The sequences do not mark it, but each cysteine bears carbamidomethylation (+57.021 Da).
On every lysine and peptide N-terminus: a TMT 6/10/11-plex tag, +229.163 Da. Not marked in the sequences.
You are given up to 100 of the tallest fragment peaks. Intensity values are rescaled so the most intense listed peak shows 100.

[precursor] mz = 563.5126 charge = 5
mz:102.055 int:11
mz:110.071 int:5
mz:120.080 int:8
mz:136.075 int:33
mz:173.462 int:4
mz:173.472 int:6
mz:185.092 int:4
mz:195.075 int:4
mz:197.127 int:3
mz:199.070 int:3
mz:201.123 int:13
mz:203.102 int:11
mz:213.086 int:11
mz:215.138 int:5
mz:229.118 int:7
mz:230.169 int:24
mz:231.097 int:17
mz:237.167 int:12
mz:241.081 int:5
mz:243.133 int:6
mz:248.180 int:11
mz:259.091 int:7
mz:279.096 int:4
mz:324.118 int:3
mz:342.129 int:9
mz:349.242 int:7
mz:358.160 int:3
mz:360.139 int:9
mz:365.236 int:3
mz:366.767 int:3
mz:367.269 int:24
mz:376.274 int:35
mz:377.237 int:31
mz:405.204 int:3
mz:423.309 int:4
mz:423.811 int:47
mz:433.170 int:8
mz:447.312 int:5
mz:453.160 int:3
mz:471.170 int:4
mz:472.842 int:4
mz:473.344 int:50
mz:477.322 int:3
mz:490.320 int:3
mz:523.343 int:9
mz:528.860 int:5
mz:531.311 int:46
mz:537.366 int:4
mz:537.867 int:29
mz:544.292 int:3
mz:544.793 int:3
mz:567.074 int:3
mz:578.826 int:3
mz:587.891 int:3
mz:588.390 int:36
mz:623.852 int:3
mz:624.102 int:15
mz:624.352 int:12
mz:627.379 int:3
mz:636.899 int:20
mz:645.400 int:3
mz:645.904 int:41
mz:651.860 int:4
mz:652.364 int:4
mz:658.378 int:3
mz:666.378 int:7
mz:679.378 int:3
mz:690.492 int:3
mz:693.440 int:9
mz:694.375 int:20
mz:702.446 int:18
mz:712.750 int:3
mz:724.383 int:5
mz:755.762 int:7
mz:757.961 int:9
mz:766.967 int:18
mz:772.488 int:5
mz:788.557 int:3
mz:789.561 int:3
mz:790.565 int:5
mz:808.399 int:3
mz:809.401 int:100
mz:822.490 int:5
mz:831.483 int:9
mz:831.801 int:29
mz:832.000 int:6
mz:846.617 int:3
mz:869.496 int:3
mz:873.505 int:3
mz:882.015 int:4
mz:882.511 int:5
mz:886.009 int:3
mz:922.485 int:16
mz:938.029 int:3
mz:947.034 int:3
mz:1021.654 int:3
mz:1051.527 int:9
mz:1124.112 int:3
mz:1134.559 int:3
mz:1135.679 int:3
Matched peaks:
- 102.055: imm. E
- 120.080: imm. F
- 136.075: imm. Y
- 201.123: DI-CO internal
- 203.102: ET-CO internal
- 213.086: ET-H2O internal
- 215.138: IE-CO internal
- 229.118: DI internal
- 230.169: cleaved tag
- 231.097: ET internal
- 241.081: EE-H2O internal
- 243.133: IE internal
- 259.091: EE internal
- 279.096: YD internal
- 342.129: ETE-H2O internal
- 349.242: a1
- 358.160: DIE internal
- 360.139: ETE internal
- 367.269: y2 2+
- 376.274: y1
- 377.237: b1
- 423.811: y3 2+
- 433.170: PGYD internal
- 473.344: y4 2+
- 528.860: y5-H2O 2+
- 531.311: b3
- 537.867: y5 2+
- 588.390: y6 2+
- 636.899: y7-H2O 2+
- 645.904: y7 2+
- 666.378: a4
- 693.440: y8-H2O 2+
- 694.375: b4
- 702.446: y8 2+
- 757.961: y9-H2O 2+
- 766.967: y9 2+
- 809.401: b5
- 822.490: y10-H2O 2+
- 831.483: y10 2+
- 846.617: y3
- 873.505: y11-NH3 2+
- 882.015: y11 2+
- 882.511: y11 2+ iso1
- 922.485: b6
- 1051.527: b7
- 1134.559: b8-H2O
Proposed peptide: FPGYDIETEELDTEVLKK
Confidence: 99%
Other candidates: none close
Precursor mass error: -3.1 ppm | Backbone bonds with an ion: 16 of 17 | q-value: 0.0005 | Source protein: Large ribosomal subunit protein uL18 (HT_0063640, G0SEG2) | Neutral mass: 2812.527 Da

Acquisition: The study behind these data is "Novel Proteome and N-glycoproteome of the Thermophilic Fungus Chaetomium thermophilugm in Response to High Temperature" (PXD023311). The sample was taken from Thermochaetoides thermophila. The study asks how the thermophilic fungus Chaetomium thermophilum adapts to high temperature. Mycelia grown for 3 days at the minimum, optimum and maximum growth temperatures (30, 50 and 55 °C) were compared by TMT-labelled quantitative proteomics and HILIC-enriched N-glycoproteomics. Experimental condition: strain: CGMCC 3.17990; material: mycelium; medium: CCM medium; time: 3 days growth; temperature: 30, 50 and 55 °C mixed in one TMT set; fraction: 12. Protein cleavage by trypsin. Instrument: Q Exactive Plus (fragmentation by HCD).